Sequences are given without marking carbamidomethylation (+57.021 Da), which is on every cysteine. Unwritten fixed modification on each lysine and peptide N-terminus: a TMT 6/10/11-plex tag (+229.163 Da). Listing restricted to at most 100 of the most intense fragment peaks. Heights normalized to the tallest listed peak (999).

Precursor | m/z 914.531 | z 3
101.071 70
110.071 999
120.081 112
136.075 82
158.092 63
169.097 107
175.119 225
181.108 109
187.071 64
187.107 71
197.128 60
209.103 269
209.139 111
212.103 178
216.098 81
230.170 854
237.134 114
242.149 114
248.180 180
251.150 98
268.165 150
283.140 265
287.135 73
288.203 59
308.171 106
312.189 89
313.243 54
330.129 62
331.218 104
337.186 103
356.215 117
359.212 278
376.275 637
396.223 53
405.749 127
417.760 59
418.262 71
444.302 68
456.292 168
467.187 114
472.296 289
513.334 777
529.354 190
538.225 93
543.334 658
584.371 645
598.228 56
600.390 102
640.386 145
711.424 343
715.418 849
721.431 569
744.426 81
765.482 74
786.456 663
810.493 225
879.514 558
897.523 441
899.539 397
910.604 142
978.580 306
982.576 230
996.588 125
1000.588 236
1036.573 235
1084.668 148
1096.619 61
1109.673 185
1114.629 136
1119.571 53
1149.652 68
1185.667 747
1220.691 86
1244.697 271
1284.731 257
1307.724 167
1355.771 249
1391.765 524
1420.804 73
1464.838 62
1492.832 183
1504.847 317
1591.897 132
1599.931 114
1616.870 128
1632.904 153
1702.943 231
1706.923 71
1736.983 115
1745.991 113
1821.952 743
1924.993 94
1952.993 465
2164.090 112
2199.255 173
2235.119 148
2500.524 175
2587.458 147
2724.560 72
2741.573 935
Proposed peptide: ELAPAVSVLQLFCSSPKPALR
Assignment confidence: 99%
Modified residues: only the fixed ones | Calculated monoisotopic mass: 2740.5715 Da | Bonds covered: 17 of 20 | Protein match: Coatomer subunit gamma-2 (COPG2, Q9UBF2) | Order taken from the database: P16-K17, P18-A19
What each peak is: 101.071 is Imm-Q; 120.081 is Imm-F; 158.092 is y1-17; 175.119 is y1; 230.170 is intact tag; 268.165 is internal PAV; 288.203 is y2; 331.218 is a1; 359.212 is b1; 444.302 is a2; 456.292 is y4; 472.296 is b2; 543.334 is b3; 640.386 is b4; 711.424 is b5; 810.493 is b6; 879.514 is b7-18; 897.523 is b7; 910.604 is y6; 978.580 is b8-18; 996.588 is b8; 1084.668 is y8; 1109.673 is b9; 1244.697 is y9; 1391.765 is y10; 1504.847 is y11; 1632.904 is y12; 1745.991 is y13; 2199.255 is y18; 2741.573 is precursor

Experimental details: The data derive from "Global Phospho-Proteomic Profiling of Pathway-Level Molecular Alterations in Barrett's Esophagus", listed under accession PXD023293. Organism: Homo sapiens. Recorded for this sample: material: esophageal biopsy; multiplexed: Barrett's esophagus, paired adjacent normal and non-Barrett's control biopsies. Digestion protease: trypsin. What were the spectra measured on? Q Exactive HF-X. Note that fragments of known charge are reported as if singly charged.